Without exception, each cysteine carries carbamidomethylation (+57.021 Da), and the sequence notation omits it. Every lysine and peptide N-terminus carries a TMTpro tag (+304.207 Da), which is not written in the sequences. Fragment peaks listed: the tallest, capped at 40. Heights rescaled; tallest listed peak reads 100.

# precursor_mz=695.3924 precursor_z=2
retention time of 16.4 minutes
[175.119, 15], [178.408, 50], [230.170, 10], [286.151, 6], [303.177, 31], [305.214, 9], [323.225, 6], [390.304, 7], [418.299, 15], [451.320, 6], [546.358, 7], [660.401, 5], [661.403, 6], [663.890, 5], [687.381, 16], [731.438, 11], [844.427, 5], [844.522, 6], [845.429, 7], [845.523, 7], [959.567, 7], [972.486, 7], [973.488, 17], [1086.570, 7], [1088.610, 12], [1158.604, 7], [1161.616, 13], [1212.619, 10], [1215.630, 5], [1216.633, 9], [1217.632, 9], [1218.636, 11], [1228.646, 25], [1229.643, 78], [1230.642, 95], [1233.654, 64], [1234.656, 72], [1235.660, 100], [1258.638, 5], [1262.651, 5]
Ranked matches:
1. LQNALNEQR, fairly high, 90%
Modifications: only the fixed ones | Calculated mass: 1388.7697 Da | Precursor error: +0.4 ppm | Intensity explained: 16% | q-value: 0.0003 | Taxon: Homo sapiens | Neutral mass: 1388.770 Da | Residues the ladder does not order: N6-E7
Ions assigned: 175.119 [y(1)] | 286.151 [y(2)-NH3] | 303.177 [y(2)] | 305.214 [tag ion] | 390.304 [a(1)] | 418.299 [b(1)] | 546.358 [b(2)] | 660.401 [b(3)] | 731.438 [b(4)] | 844.427 [y(7)] | 844.522 [b(5)] | 972.486 [y(8)]

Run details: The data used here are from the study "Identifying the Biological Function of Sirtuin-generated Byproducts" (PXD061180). Sample source (organism): Homo sapiens. Conditions of this sample: strain: HCT116; material: cell lysate; extract: soluble fraction after 48-58 °C heat gradient; multiplexed treatments: water control, O-acetyl-ADP-ribose, ADP-ribose, nicotinamide, NAD, AMP (1 mM each). The proteins underwent trypsin digestion. MS/MS on Orbitrap Fusion Lumos, fragmentation by HCD.